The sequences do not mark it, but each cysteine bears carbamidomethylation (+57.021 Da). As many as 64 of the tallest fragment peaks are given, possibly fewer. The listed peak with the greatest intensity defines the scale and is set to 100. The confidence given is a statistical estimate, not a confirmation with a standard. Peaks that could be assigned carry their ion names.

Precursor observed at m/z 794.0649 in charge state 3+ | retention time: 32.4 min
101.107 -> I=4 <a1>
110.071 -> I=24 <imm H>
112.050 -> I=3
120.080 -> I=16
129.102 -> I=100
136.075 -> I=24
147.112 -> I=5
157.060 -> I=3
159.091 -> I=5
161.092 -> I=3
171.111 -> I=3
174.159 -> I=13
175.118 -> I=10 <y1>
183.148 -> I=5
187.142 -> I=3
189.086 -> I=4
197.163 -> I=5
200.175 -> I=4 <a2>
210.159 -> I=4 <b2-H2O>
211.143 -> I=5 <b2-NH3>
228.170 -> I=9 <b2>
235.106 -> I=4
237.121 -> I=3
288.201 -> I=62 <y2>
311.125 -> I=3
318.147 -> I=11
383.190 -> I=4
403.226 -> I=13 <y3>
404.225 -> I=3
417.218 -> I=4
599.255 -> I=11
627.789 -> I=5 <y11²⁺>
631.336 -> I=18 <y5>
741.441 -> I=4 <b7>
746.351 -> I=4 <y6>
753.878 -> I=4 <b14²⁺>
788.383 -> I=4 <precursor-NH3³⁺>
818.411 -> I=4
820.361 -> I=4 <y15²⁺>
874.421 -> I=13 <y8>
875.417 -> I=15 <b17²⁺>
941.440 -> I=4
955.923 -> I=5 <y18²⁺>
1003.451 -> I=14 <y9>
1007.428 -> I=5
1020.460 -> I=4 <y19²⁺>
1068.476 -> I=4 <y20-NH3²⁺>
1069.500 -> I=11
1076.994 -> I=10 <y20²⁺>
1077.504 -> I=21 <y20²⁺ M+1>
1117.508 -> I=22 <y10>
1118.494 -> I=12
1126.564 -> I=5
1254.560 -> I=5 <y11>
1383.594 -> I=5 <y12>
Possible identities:
- KVLESAIANAEHNEGADIDDLR | 0.99
Modifications: none
Elemental formula: C99H162N30O38
Theoretical neutral mass: 2379.1666 Da
Precursor error: +2.6 ppm
Source protein: Large ribosomal subunit protein uL22 (rplV, Q9KNY9)
Residues: 49-70
Neutral mass: 2379.173 Da
Residues whose order the peaks leave open: K1-V2, S5-I7, A8-A10, G15-A16, I18-D19

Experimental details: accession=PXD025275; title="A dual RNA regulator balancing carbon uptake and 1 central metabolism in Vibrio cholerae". Sample: Vibrio cholerae O1 biovar El Tor str. N16961. Sample conditions: material: cell lysate immunoprecipitate; genotype: wild type with SPA-tagged vcdP over-expression plasmid; treatment: anti-FLAG pull-down; medium: LB; time: mid-log phase. Enzymatic digestion was performed using trypsin. The spectra come from Q Exactive Plus, and fragmentation was by HCD.